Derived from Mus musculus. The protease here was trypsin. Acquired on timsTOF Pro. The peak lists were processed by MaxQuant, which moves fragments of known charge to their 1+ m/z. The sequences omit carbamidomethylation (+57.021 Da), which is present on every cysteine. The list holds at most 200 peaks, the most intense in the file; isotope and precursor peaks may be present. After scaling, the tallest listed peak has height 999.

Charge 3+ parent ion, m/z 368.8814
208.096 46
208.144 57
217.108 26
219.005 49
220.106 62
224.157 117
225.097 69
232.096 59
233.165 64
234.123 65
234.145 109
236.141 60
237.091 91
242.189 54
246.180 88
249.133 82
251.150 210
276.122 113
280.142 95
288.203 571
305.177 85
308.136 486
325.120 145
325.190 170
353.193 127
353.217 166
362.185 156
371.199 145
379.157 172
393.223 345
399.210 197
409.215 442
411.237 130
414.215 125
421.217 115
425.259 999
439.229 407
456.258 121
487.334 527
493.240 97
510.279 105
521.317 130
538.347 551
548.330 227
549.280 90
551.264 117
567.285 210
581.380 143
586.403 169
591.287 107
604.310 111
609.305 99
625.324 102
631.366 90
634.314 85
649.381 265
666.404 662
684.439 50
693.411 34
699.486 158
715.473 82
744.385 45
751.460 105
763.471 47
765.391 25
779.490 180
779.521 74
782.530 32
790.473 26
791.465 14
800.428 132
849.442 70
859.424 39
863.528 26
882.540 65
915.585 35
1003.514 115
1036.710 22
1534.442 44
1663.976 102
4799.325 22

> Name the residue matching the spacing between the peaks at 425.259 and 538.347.
Observed difference: 113.088. Matching residue: leucine or isoleucine (L/I). Residue mass: 113.084.

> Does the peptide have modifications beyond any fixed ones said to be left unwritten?
Nope.

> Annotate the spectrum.
* 225.10 = b2+
* 251.15 = IH internal
* 288.20 = y2+
* 308.14 = b3-H2O+
* 325.19 = y5-NH3++
* 409.22 = b7++
* 411.24 = a4+
* 421.22 = b4-H2O+
* 425.26 = y3+
* 439.23 = b4+
* 521.32 = y4-NH3+
* 538.35 = y4+
* 549.28 = b5-H2O+
* 567.29 = b5+
* 649.38 = y5-NH3+
* 666.40 = y5+
* 779.49 = y6+

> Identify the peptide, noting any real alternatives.
HSTLQIHIR - confident

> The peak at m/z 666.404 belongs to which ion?
The annotation at m/z 666.404 is y5+, which stands for the last 5 residues (QIHIR), charge 1+.

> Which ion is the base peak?
The signal at m/z 425.259 is annotated y3+: the last 3 residues (HIR), charge 1+.

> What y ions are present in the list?
y2, y3, y4, y5 and y6.

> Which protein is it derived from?
Pluripotency associated transcript 25 (Platr25, A0A1Y7VIZ1), residues 342 to 350.